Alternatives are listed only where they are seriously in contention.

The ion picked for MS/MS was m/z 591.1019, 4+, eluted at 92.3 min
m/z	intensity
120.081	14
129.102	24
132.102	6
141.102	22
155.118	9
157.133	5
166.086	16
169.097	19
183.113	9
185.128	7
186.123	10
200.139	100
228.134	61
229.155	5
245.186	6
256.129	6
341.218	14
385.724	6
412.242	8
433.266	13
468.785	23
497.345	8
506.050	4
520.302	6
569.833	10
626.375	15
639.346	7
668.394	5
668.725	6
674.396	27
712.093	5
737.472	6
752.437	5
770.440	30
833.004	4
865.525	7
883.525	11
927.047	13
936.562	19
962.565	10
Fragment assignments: 132.10 = y1 +L; 770.44 = y7; 385.72 = y7 2+; 883.53 = y8 +I; 833.00 = y17 2+; 927.05 = y19 2+ +ST; 962.57 = y20 2+ +A; 674.40 = y21 3+ +P; 506.05 = y21 4+; 712.09 = y22 3+ +I; 228.13 = b2 +NI; 341.22 = b3 +I; 752.44 = y7-H2O; 200.14 = a2; 141.10 = internal PA-CO; 169.10 = internal PA; 186.12 = internal GK; 256.13 = internal PAS; 639.35 = internal PELNGK
Rank 1: NIIPASTGAAKAVGKVIPELNGKL
Conf.: 90%
Mods: none | Molecular formula: C106H185N29O31 | Calculated mass: 2360.3791 Da | Mass error: -0.3 ppm | Matched intensity: 62% | Observed mass: 2360.378 Da | Termini: one end was not made by the enzyme | Residues the ladder does not order: N1-I2, S6-T7, G8-V16, P18-K23

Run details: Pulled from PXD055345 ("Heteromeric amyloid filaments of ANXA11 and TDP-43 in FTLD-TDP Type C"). The material is from Homo sapiens. Sample details: material: prefrontal cortex, sarkosyl-insoluble filament extract; clinical group: FTLD-TDP type C; extract: sarkosyl-insoluble, chymotrypsin digest; fraction: 3. The digesting enzyme was chymotrypsin. The instrument was Q Exactive Plus, and the fragmentation method was HCD.